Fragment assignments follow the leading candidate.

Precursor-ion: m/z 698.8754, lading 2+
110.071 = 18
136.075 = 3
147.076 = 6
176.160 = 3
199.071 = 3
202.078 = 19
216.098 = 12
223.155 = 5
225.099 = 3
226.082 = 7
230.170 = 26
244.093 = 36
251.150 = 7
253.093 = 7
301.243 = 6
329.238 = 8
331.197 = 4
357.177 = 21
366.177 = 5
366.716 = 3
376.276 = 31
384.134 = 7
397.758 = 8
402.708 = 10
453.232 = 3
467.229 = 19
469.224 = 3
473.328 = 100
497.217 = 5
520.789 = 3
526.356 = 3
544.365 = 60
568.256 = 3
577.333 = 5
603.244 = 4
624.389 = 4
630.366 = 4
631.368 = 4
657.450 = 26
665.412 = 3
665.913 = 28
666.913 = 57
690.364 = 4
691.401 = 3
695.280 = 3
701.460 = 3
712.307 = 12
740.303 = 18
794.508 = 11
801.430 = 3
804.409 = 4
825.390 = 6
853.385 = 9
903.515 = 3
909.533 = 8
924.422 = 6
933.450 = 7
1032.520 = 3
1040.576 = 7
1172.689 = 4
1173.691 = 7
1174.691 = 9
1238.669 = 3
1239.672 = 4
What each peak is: imm(H) (110.071), a2 (216.098), internal HL-CO (223.155), internal DH-CO (225.099), b2-H2O (226.082), intact tag (230.170), b2 (244.093), internal HL (251.150), internal DH (253.093), b3 (357.177), internal DHL (366.177), y1 (376.276), internal MDH (384.134), y5++ (397.758), y2 (473.328), internal IMDH (497.217), y7++ (520.789), y3-H2O (526.356), y3 (544.365), y8++ (577.333), b5 (603.244), y4 (657.450), p-NH3++ (690.364), a6 (712.307), b6 (740.303), y5 (794.508), a7 (825.390), b7 (853.385), y6 (909.533), b8 (924.422), y7 (1040.576)
Proposed peptide: NEIMDHLAPK[+229.1629]
Match probability: 0.99
Modifications: a TMT 6/10/11-plex tag on K10 | Calculated mass: 1395.7383 Da | Explained intensity: 66% | Precursor neutral mass: 1395.736 Da

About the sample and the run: The biological material was derived from Chryseobacterium sp. P567. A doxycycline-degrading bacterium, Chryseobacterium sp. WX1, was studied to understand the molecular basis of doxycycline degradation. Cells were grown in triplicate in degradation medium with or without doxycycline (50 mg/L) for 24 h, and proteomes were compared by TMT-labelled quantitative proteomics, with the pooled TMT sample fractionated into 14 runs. Recorded for this sample: strain: WX1; material: cells; time: 24 h; medium: doxycycline degradation medium. The digest was prepared with trypsin. Run on Orbitrap Exploris 480, fragmented with HCD.